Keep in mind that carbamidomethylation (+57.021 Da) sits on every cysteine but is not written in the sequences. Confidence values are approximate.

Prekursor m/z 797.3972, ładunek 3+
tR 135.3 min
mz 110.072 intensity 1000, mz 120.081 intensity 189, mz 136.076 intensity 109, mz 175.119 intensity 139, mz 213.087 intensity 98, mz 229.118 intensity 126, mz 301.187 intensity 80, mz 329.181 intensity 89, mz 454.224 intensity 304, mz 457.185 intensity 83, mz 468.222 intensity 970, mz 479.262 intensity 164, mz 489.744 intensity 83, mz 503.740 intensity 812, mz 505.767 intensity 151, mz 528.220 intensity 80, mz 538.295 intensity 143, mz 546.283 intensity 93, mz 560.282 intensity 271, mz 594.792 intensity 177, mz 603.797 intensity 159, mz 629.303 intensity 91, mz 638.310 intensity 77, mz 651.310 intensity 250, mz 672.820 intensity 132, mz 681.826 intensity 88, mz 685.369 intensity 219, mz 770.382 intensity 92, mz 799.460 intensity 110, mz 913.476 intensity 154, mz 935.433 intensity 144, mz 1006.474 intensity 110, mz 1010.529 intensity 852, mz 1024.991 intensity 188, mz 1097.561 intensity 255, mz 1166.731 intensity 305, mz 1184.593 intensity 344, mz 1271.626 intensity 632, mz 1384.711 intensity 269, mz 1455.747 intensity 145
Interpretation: (+27.99)-SLLHGDFHALSSSPDLFSYIR - moderate / S(+27.99)LLHGDFHALSSSPDLFSYIR - very weak
Assignments, taking the likeliest candidate:
110.072,Imm-H
120.081,Imm-F
136.076,Imm-Y
175.119,y1
213.087,internal PD
229.118,b2
457.185,internal HGDF
468.222,b8++
479.262,b4
503.740,b9++
505.767,y8++
538.295,y4
560.282,b10++
594.792,b11-H2O++
603.797,b11++
638.310,b12-H2O++
651.310,b6
681.826,b13-H2O++
685.369,y5
913.476,y7
935.433,b8
1006.474,b9
1010.529,y8
1024.991,y18++
1097.561,y9
1184.593,y10
1271.626,y11
1384.711,y12
1455.747,y13

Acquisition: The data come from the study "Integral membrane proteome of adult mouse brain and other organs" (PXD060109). The sample was obtained from Mus musculus. Sample conditions: genotype: wild type; material: forebrain; extract: integral membrane fraction (carbonate-extracted); time: adult. Digestion: trypsin.